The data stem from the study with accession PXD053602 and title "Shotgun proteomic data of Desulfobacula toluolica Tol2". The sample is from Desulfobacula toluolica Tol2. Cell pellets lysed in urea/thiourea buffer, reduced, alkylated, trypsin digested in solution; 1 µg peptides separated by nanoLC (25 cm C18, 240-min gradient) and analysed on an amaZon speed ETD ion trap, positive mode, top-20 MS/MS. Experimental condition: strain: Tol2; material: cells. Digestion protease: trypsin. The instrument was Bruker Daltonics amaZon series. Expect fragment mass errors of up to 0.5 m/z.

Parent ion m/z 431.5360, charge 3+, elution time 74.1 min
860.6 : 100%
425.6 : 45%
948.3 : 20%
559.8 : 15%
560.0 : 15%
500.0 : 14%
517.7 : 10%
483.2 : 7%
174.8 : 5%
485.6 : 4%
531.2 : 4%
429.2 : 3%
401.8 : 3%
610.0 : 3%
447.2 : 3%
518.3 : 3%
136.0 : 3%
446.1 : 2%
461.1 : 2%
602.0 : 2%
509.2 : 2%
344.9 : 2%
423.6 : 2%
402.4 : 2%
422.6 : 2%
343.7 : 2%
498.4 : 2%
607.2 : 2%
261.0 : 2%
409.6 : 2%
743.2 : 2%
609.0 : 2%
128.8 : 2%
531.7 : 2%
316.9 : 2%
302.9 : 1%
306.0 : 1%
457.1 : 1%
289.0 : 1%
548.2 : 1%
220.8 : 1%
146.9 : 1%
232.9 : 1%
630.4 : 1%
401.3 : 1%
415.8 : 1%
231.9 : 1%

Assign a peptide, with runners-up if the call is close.
#1 SSGLFDVSHMGR: secure, 99%

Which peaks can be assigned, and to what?
precursor-H2O+++ at 425.6, y4 at 500.0, y10++ or b11++ at 559.8, y8 at 948.3

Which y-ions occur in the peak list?
y4 and y8.

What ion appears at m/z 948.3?
The peak at m/z 948.3 is the ion y8, which here means the last 8 residues (FDVSHMGR), charge 1+.

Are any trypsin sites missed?
No site was missed.